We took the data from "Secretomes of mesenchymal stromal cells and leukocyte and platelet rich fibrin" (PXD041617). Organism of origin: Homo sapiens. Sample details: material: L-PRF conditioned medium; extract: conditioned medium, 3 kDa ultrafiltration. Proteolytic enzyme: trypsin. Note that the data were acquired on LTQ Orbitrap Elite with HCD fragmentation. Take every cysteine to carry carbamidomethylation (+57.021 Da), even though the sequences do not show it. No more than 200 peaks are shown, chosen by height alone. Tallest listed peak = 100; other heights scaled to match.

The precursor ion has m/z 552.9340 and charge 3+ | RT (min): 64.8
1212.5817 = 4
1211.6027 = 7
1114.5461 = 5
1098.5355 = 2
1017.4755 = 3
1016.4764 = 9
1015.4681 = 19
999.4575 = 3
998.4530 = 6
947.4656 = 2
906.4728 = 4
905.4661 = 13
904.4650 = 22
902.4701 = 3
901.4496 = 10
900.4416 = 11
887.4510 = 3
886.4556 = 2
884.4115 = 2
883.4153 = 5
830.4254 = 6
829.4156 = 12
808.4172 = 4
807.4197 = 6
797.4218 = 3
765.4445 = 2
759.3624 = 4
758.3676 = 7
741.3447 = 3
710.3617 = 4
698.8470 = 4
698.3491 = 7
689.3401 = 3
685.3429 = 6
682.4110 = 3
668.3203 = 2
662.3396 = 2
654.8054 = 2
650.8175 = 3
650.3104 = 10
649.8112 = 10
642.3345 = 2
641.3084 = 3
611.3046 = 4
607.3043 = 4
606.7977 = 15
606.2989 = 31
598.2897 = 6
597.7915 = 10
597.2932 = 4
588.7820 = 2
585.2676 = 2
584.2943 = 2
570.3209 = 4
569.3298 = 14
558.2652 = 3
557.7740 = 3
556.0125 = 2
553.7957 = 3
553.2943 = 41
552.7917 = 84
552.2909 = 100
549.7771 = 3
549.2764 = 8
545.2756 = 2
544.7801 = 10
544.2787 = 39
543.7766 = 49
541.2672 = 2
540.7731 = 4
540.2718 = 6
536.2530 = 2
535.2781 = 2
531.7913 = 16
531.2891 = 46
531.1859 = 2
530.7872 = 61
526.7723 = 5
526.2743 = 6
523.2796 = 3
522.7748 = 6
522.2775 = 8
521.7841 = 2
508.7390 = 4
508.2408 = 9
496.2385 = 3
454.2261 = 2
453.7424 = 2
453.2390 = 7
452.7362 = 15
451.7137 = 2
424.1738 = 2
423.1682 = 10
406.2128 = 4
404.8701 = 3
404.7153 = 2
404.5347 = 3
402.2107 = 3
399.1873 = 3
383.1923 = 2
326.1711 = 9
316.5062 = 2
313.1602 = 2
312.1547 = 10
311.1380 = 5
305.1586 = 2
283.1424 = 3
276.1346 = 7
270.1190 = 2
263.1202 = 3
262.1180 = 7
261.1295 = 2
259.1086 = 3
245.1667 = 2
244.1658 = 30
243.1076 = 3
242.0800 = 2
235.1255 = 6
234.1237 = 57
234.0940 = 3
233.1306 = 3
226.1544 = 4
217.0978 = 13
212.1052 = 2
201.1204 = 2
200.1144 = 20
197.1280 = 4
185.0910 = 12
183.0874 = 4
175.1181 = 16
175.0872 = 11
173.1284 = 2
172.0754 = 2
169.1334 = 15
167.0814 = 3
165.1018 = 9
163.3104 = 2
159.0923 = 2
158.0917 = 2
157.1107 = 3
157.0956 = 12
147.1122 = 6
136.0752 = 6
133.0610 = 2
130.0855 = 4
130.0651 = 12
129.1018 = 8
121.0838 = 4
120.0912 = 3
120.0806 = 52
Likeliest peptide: NFPSPVDAAFRQGHN (prob. 0.99)
Share of listed intensity explained: 30%; Observed mass: 1655.780 Da; Residues the ladder does not order: N1-F2, R11-G13
Annotation: 120.08 is imm(F), 121.08 is imm(F) iso1, 133.06 is y1, 234.12 is a2, 235.13 is a2 iso1, 262.12 is b2, 263.12 is b2 iso1, 270.12 is y2, 312.15 is PVD internal, 313.16 is PVD internal iso1, 383.19 is PVDA internal, 399.19 is SPVD internal, 496.24 is PSPVD internal, 508.24 is y9++, 508.74 is y9++ iso1, 557.77 is y10++, 597.29 is y11-H2O++, 597.79 is y11-NH3++, 598.29 is y11-NH3++ iso1, 606.30 is y11++, 606.80 is y11++ iso1, 607.30 is y11++ iso2, 611.30 is y5, 641.31 is y12-NH3++, 642.33 is b6, 649.81 is y12++, 650.31 is y12++ iso1, 650.82 is y12++ iso2, 685.34 is b13-H2O++, 689.34 is y13-H2O++, 698.35 is y13++, 698.85 is y13++ iso1, 741.34 is y6-NH3, 758.37 is y6, 829.42 is y7, 830.43 is y7 iso1, 883.42 is y8-NH3, 884.41 is y8-NH3 iso1, 900.44 is y8, 901.45 is y8 iso1, 998.45 is y9-NH3, 999.46 is y9-NH3 iso1, 1015.47 is y9, 1016.48 is y9 iso1, 1017.48 is y9 iso2, 1114.55 is y10, 1211.60 is y11